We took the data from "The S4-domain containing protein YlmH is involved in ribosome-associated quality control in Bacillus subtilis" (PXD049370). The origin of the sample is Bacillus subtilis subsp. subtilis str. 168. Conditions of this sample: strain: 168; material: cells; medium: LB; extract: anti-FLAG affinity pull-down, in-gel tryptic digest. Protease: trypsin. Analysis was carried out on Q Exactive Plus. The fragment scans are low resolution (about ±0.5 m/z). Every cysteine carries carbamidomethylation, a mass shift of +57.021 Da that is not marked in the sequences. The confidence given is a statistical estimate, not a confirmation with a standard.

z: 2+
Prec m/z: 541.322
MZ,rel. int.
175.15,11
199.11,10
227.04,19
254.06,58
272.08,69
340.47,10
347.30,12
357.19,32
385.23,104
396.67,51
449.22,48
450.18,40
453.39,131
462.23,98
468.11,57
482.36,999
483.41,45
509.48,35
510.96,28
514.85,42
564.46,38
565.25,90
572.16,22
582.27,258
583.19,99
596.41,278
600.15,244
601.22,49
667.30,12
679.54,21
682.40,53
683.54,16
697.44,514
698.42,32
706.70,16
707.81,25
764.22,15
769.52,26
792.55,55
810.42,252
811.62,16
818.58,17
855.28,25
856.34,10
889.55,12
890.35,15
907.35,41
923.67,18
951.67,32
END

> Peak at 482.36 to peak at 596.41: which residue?
That is a gap of 114.05, so it matches asparagine (N) (residue mass 114.04).

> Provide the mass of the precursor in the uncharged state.
1080.629 Da, from (m/z − 1.00728) × 2.

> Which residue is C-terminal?
R, arginine.

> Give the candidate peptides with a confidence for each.
ASILTNPPIR (very high, 99%)

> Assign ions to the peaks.
254.06: b_3-H2O
272.08: b_3
357.19: a_4
385.23: b_4 or y_3
453.39: y_8-H2O++
462.23: y_8++
482.36: y_4
483.41: y_4 isotope
582.27: b_6-H2O
583.19: b_6-H2O isotope
596.41: y_5
600.15: b_6
601.22: b_6 isotope
697.44: y_6
698.42: y_6 isotope
792.55: y_7-H2O
810.42: y_7
907.35: b_9

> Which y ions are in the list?
y4, y5, y6, y7 and y8.

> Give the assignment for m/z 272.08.
For m/z 272.08, the assignment is b_3: the first 3 residues (ASI), charge 1+.

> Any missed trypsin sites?
It has none.